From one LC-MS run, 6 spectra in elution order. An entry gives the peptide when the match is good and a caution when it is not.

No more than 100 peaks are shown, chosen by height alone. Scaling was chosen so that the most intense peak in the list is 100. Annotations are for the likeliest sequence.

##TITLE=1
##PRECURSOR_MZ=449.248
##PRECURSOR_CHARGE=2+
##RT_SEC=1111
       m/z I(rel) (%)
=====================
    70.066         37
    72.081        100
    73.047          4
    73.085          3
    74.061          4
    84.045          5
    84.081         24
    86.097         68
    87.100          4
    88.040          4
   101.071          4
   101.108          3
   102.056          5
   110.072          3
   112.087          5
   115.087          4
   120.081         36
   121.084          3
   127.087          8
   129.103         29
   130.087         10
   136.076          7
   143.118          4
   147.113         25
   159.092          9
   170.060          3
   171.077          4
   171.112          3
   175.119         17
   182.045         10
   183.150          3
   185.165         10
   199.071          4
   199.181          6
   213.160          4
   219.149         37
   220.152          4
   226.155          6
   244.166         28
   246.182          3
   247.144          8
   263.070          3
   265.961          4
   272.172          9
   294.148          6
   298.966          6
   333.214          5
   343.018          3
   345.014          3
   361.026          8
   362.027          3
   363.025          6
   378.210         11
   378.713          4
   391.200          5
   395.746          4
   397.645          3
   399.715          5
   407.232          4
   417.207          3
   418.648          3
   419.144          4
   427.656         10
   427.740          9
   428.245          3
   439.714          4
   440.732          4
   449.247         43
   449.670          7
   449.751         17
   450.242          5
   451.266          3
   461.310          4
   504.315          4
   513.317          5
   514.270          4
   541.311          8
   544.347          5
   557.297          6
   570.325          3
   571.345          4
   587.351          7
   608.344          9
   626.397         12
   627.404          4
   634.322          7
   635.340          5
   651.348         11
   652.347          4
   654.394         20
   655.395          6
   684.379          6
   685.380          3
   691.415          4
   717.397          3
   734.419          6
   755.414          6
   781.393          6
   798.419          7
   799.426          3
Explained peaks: y1 +K (147.113), y2 +V (246.182), y3 +S (333.214), y4 +K[Carbamyl] (504.315), y5 +M[Oxidation] (651.348), y6 +F (798.419), y6^2+ (399.715), b2 +VF (247.144), y1-18 (129.103), y1-17 (130.087), y5-64 (587.351), y5-17 (634.322), y6-64 (734.419), y6-17 (781.393), y6-17^2+ (391.200), a2 (219.149), prec-17^2+ (440.732), prec^2+ (449.247), imm(V) (72.081), imm(K-17) (84.081), imm(K) (101.108), imm(F) (120.081), imm(V) isotope (73.085), imm(F) isotope (121.084), a2 isotope (220.152), prec^2+ isotope (449.751), y5 isotope (652.347), y6 isotope (799.426)
Leading candidate: VFM[Oxidation]K[Carbamyl]SVK
Confidence: 75%

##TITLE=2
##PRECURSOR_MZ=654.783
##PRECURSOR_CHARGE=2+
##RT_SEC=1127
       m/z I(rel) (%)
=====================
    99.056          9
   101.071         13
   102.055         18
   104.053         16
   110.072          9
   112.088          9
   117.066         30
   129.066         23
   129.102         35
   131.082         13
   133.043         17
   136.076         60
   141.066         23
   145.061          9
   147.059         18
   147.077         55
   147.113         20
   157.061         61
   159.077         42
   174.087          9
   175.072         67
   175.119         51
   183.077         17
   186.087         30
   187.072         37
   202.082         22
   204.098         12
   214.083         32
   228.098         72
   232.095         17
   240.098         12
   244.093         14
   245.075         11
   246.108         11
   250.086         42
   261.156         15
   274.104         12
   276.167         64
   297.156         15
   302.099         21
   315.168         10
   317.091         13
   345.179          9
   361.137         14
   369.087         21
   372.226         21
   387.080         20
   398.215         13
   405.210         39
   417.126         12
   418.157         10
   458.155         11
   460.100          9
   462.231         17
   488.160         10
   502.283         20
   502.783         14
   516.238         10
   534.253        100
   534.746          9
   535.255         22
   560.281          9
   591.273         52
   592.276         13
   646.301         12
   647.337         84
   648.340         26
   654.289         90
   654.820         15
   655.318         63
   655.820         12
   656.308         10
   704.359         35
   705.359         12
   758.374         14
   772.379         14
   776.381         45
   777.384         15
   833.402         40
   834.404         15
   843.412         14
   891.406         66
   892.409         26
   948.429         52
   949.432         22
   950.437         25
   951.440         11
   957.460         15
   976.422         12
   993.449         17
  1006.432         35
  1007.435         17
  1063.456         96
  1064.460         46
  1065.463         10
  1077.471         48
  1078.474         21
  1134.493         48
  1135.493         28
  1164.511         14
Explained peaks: y1 +R (175.119), y2 +T (276.167), y3 +E (405.210), y4 +E (534.253), y5 +I (647.337), y6 +E (776.381), y7 +D (891.406), y8 +D[Carbamidomethyl] (1063.456), y9 +A (1134.493), b2 +SS (175.072), b3 +A (246.108), b4 +D[Carbamidomethyl] (418.157), y4-18 (516.238), y5-18^2+ (315.168), y6-18 (758.374), b2-18 (157.061), b3-18 (228.098), a2 (147.077), D[Carbamidomethyl]DE internal (417.126), AD[Carbamidomethyl]DE internal (488.160), imm(E) (102.055), imm(R-17) (112.088), y4 isotope (535.255), y5 isotope (648.340), y6 isotope (777.384), y7 isotope (892.409), y8 isotope (1064.460), y8 2nd isotope (1065.463), y9 isotope (1135.493)
Leading candidate: SSAD[Carbamidomethyl]DEIEETR
Confidence: 35%
Competing matches: SSADDE[Carbamidomethyl]IEETR (prob. 30%); SSADD[Carbamidomethyl]EIEETR (prob. 25%)

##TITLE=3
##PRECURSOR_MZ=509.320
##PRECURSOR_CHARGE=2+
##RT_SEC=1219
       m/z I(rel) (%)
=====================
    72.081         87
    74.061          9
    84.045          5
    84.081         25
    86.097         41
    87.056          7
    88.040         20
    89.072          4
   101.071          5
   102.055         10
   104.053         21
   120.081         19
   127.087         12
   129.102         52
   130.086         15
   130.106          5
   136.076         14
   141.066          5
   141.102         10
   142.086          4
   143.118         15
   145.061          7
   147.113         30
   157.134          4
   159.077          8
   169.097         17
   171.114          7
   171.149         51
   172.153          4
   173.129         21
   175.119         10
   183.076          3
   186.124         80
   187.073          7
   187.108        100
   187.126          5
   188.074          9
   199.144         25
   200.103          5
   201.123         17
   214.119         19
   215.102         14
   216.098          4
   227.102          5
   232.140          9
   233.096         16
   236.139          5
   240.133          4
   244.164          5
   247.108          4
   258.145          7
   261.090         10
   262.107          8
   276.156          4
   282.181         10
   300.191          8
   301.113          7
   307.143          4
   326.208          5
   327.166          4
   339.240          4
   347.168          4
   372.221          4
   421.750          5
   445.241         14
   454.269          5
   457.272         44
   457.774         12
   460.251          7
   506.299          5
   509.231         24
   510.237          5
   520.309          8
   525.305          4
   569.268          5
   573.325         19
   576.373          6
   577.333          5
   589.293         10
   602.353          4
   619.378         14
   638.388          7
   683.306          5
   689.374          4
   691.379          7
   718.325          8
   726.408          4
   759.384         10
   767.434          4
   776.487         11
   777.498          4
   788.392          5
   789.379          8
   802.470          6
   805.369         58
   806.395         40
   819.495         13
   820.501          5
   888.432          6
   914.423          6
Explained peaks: y1 +K (147.113), y4 +TTK[Carbamyl] (520.309), y5 +V (619.378), y7 +TV (819.495), b2 +VV (199.144), b3 +T (300.191), y1-18 (129.102), y1-17 (130.086), y5-17 (602.353), y7-17 (802.470), b3-18 (282.181), a2 (171.149), imm(V) (72.081), imm(T) (74.061), imm(K-17) (84.081), y1-18 isotope (130.106), a2 isotope (172.153), y7 isotope (820.501)
Leading candidate: VVTVVTTK[Carbamyl]K
Confidence: 75%

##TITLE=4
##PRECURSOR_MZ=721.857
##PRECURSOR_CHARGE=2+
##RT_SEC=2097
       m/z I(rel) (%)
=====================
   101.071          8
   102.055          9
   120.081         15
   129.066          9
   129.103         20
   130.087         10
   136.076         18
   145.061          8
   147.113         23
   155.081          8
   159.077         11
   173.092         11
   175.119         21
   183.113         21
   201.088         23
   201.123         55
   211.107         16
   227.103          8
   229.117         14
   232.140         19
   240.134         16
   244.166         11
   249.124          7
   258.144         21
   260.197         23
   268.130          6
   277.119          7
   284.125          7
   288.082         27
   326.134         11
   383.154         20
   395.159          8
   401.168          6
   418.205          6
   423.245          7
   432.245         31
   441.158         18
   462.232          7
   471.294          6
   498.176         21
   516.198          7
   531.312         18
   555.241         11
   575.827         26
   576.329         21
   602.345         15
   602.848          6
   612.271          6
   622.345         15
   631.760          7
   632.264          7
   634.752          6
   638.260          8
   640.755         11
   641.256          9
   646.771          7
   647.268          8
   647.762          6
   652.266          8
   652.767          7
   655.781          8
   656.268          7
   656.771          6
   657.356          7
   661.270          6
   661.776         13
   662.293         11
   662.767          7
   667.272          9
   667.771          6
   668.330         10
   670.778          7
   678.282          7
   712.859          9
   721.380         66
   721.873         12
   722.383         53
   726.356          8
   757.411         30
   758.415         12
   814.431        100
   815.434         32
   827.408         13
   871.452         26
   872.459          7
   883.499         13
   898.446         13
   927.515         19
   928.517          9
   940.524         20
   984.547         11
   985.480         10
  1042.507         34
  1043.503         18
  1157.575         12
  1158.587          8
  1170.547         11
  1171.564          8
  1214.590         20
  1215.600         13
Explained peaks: y1 +K (147.113), y2 +I (260.197), y4 +GD (432.245), y5 +V (531.312), y7 +PE (757.411), y8 +G (814.431), y9 +L (927.515), y11 +D[Carbamidomethyl]D (1214.590), b2 +EV (229.117), b3 +D[Carbamidomethyl] (401.168), b4 +D (516.198), y1-18 (129.103), y1-17 (130.087), b2-18 (211.107), b3-18 (383.154), a1 (102.055), a2 (201.123), GPE internal (284.125), y7 isotope (758.415), y8 isotope (815.434), y9 isotope (928.517), y11 isotope (1215.600)
Leading candidate: EVD[Carbamidomethyl]DLGPEVGDIK
Confidence: 60%
Competing matches: EVDD[Carbamidomethyl]LGPEVGDIK (prob. 15%)

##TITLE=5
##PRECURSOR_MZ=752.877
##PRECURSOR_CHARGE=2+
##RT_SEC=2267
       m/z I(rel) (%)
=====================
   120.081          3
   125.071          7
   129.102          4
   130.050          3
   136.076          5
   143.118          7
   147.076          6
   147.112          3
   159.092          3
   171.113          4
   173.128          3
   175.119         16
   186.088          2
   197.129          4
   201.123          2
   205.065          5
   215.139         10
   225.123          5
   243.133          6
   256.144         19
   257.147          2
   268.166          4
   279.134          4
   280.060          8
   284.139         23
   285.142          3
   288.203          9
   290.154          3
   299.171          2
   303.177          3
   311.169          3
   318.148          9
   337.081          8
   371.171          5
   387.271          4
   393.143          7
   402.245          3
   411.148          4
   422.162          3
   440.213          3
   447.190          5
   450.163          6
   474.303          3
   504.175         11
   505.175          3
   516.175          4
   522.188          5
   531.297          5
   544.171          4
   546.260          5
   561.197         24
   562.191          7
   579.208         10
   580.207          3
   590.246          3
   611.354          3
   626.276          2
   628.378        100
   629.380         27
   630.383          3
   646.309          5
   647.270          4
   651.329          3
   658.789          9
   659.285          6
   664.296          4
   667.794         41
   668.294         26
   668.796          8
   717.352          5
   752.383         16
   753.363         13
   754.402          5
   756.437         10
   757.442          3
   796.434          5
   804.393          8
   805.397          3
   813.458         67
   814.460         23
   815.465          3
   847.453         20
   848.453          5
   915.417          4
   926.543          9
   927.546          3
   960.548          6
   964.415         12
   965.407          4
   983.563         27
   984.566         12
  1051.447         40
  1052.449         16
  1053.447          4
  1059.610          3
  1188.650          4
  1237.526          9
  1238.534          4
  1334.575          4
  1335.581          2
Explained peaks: y1 +R (175.119), y2 +L (288.203), y3 +V (387.271), y4 +S (474.303), y6 +PG (628.378), y7 +Q (756.437), y8 +G (813.458), y9 +L (926.543), y10 +G (983.563), b2 +EL (243.133), b4 +C[Trioxidation]Q (522.188), b5 +G (579.208), y6-17 (611.354), y8-17 (796.434), b2-18 (225.123), b4-18 (504.175), b5-18 (561.197), a2 (215.139), GL-28 internal (143.118), GL internal (171.113), QG internal (186.088), C[Trioxidation]Q internal (280.060), QGL internal (299.171), C[Trioxidation]QG internal (337.081), LC[Trioxidation]Q internal (393.143), LC[Trioxidation]QG internal (450.163), b4-18 isotope (505.175), b5 isotope (580.207), y6 isotope (629.380), y6 2nd isotope (630.383), y7 isotope (757.442), y8 isotope (814.460), y8 2nd isotope (815.465), y9 isotope (927.546), y10 isotope (984.566)
Leading candidate: ELC[Trioxidation]QGLGQPGSVLR
Confidence: 90%
Intensity explained: 49%

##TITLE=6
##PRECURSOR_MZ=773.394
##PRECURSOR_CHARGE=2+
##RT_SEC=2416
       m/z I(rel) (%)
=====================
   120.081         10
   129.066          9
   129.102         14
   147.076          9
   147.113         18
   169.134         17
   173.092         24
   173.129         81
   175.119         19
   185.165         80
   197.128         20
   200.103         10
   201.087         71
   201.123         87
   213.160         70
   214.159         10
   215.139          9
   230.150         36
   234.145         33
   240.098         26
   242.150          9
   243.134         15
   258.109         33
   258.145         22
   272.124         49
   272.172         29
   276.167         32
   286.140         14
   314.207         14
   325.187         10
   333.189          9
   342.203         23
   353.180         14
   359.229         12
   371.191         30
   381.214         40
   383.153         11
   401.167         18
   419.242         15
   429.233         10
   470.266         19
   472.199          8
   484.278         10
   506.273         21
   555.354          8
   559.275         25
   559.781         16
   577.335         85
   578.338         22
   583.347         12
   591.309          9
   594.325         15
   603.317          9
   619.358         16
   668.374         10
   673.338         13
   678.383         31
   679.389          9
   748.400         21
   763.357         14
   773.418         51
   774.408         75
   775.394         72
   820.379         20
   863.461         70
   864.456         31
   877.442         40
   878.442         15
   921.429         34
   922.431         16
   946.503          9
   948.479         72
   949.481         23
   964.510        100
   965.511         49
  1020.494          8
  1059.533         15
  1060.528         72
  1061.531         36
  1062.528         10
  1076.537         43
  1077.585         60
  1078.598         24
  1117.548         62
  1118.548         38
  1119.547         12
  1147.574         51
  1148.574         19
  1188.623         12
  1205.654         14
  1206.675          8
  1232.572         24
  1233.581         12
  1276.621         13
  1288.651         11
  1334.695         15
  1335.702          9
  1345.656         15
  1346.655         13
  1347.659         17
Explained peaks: y1 +R (175.119), y2 +T (276.167), y5 +LSD (591.309), y6 +D[Carbamidomethyl] (763.357), y7 +G (820.379), y8 +T (921.429), y9 +V (1020.494), y10 +P (1117.548), y10^2+ (559.275), y11 +D (1232.572), y12 +L (1345.656), y12^2+ (673.338), b2 +TV (201.123), b3 +L (314.207), b4 +D (429.233), a2 (173.129), y10^2+ isotope (559.781), y8 isotope (922.431), y10 isotope (1118.548), y10 2nd isotope (1119.547), y11 isotope (1233.581), y12 isotope (1346.655), y12 2nd isotope (1347.659)
Leading candidate: TVLDPVTGD[Carbamidomethyl]LSDTR
Confidence: 70%

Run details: Organism(s): Homo sapiens. Sample details: treatment: bait: biotinylated LINC00955 RNA probe. enzyme=trypsin. Precursors were fragmented using HCD; instrument: Q Exactive HF.